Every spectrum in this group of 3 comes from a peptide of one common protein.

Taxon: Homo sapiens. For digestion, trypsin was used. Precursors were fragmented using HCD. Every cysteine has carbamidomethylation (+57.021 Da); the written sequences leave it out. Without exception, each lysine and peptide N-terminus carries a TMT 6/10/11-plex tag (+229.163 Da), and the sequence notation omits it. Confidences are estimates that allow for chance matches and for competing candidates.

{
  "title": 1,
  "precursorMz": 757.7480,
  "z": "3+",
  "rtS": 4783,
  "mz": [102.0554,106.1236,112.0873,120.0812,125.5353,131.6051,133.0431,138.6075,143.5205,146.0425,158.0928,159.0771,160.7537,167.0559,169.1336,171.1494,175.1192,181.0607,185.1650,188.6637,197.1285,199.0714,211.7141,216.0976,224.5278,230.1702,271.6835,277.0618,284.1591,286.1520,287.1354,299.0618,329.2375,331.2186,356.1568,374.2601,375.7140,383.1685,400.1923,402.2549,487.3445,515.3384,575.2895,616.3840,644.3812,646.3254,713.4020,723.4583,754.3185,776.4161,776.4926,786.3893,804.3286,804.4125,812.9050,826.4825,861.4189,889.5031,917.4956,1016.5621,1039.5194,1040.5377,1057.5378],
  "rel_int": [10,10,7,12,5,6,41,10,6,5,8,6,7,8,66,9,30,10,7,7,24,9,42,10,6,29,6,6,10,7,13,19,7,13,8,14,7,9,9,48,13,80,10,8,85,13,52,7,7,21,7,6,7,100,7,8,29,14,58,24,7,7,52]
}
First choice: TAIECLVVVPVSQASANQR
Certainty: secure
Assignments: 102.0554 = imm(E) | 112.0873 = imm(R-NH3) | 133.0431 = imm(C(cam)) | 158.0928 = y1-NH3 | 159.0771 = AS internal | 169.1336 = VP-CO internal | 175.1192 = y1 | 197.1285 = VP internal | 216.0976 = SQ internal | 230.1702 = intact tag | 284.1591 = PVS internal | 286.1520 = y2-NH3 | 287.1354 = SQA internal | 331.2186 = b1 | 374.2601 = a2 | 400.1923 = y3-NH3 | 402.2549 = b2 | 487.3445 = a3 | 515.3384 = b3 | 575.2895 = y5 | 616.3840 = a4 | 644.3812 = b4 | 646.3254 = y6 | 776.4161 = a5 | 804.4125 = b5 | 861.4189 = y8 | 889.5031 = a6 | 917.4956 = b6 | 1016.5621 = b7 | 1039.5194 = y10-H2O | 1057.5378 = y10

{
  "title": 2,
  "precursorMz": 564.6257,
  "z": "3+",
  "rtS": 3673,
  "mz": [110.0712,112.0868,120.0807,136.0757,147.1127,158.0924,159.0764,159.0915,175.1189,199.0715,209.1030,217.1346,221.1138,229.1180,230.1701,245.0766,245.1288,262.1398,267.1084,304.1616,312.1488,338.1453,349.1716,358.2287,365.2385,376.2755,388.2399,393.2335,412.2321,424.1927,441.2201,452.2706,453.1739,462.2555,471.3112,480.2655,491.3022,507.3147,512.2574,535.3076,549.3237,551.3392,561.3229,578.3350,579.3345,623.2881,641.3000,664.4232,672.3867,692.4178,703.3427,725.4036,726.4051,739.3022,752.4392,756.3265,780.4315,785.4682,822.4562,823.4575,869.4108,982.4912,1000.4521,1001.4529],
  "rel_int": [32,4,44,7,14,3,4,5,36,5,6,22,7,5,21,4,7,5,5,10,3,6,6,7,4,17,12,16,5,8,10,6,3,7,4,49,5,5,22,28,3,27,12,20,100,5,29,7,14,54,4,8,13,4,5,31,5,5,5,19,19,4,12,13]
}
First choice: YSVIMLDEAHER
Certainty: secure
Assignments: 110.0712 = imm(H) | 112.0868 = imm(R-NH3) | 136.0757 = imm(Y) | 158.0924 = y1-NH3 | 175.1189 = y1 | 209.1030 = AH internal | 221.1138 = y3++ | 229.1180 = LD internal | 230.1701 = intact tag | 245.0766 = DE internal | 267.1084 = HE internal | 304.1616 = y2 | 312.1488 = y5-H2O++ | 338.1453 = EAH internal | 365.2385 = a1 | 393.2335 = b1 | 424.1927 = y3-NH3 | 441.2201 = y3 | 452.2706 = a2 | 453.1739 = DEAH internal | 462.2555 = b2-H2O | 480.2655 = b2 | 512.2574 = y4 | 551.3392 = a3 | 561.3229 = b3-H2O | 579.3345 = b3 | 623.2881 = y5-H2O | 641.3000 = y5 | 664.4232 = a4 | 692.4178 = b4 | 739.3022 = y6-NH3 | 756.3265 = y6 | 823.4575 = b5 | 869.4108 = y7 | 1000.4521 = y8 | 1001.4529 = y8 13C

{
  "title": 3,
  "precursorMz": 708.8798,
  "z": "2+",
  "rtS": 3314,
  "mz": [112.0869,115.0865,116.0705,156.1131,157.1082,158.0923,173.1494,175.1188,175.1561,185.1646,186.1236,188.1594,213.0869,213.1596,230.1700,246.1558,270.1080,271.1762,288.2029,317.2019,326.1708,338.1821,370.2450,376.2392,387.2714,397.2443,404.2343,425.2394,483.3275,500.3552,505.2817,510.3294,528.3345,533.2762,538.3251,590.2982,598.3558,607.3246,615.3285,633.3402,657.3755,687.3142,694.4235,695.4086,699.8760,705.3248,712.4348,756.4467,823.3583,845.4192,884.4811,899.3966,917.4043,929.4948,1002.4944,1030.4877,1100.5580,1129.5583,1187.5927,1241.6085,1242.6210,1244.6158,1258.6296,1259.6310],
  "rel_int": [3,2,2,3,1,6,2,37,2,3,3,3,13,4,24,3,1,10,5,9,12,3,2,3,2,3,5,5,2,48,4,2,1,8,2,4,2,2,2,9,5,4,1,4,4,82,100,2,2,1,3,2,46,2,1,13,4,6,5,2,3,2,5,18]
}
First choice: SSEGDPDLVLR
Certainty: secure
Assignments: 112.0869 = imm(R-NH3) | 157.1082 = y1-H2O | 158.0923 = y1-NH3 | 175.1188 = y1 | 185.1646 = LV-CO internal | 213.0869 = DP internal | 213.1596 = LV internal | 230.1700 = intact tag | 270.1080 = GDP internal | 271.1762 = y2-NH3 | 288.2029 = y2 | 317.2019 = b1 | 326.1708 = PDL internal | 370.2450 = y3-NH3 | 376.2392 = a2 | 387.2714 = y3 | 404.2343 = b2 | 425.2394 = PDLV internal | 483.3275 = y4-NH3 | 500.3552 = y4 | 505.2817 = a3 | 533.2762 = b3 | 538.3251 = PDLVL internal | 590.2982 = b4 | 598.3558 = y5-NH3 | 687.3142 = b5-H2O | 694.4235 = y6-H2O | 695.4086 = y6-NH3 | 699.8760 = parent-H2O++ | 705.3248 = b5 | 712.4348 = y6 | 884.4811 = y8 | 899.3966 = b7-H2O | 917.4043 = b7 | 1002.4944 = a8 | 1030.4877 = b8 | 1100.5580 = y10 | 1129.5583 = b9

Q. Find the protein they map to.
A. Probable ATP-dependent RNA helicase DHX35 (DHX35, Q9H5Z1).

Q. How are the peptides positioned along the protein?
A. YSVIMLDEAHER (170-181), TAIECLVVVPVSQASANQR (372-390), SSEGDPDLVLR (598-608).

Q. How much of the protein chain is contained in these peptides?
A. 6% coverage, from 42 of 703 residues.